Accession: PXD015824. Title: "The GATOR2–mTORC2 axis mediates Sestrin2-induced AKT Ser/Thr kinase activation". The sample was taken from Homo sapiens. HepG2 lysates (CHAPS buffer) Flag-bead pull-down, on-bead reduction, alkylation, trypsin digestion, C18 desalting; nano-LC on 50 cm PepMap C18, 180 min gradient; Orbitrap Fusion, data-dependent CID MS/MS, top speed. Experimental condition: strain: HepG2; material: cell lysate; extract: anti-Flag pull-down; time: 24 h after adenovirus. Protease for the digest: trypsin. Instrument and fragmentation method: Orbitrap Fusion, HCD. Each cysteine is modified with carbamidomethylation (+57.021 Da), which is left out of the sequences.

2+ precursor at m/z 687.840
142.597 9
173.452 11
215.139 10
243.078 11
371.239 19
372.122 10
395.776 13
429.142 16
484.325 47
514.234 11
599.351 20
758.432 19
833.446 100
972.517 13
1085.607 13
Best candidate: [-17.0265]-QMEGIYADIPVR (confidence 99%)
Mods: cyclisation to pyroglutamate on the N-terminus
Calculated monoisotopic mass: 1373.6649 Da
Intensity explained: 69%
Bond coverage: 7 of 11
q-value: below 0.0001
Organism: Homo sapiens
Order not fixed by the main ion series: Q1-M2, Y6-A7, P10-R12
Fragment assignments: b2 (243.078) | y3 (371.239) | b3 (372.122) | b4 (429.142) | y4 (484.325) | y5 (599.351) | y7 (833.446)